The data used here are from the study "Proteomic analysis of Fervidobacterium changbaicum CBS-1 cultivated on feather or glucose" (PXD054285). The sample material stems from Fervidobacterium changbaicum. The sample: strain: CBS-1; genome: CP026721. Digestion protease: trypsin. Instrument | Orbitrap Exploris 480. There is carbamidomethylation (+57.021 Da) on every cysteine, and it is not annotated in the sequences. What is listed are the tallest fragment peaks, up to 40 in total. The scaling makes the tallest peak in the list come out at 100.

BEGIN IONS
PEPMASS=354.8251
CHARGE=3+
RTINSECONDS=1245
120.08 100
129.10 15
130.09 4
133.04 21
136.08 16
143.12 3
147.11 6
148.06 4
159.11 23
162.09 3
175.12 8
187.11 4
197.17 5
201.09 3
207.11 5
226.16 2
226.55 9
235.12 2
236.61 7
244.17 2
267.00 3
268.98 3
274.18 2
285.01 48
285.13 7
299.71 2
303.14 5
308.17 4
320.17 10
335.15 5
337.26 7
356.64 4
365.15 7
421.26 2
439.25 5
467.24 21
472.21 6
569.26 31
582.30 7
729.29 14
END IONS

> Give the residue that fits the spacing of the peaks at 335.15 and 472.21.
The residue mass of histidine (H) is 137.06, which matches the gap of 137.06.

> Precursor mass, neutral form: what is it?
With 1.00728 as the proton mass, (m/z − 1.00728) × 3 = 1061.453 Da.

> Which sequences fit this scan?
FSVCPHCR (prob. 99%)

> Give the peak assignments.
120.08 -> imm. F, 133.04 -> imm. C(cam), 159.11 -> int SV-CO, 175.12 -> y1, 187.11 -> int SV, 207.11 -> a2, 235.12 -> int PH, 236.61 -> y3++, 285.13 -> y4++, 335.15 -> y2, 356.64 -> y5-NH3++, 365.15 -> y5++, 472.21 -> y3, 569.26 -> y4, 729.29 -> y5

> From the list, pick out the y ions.
y1, y2, y3, y4 and y5.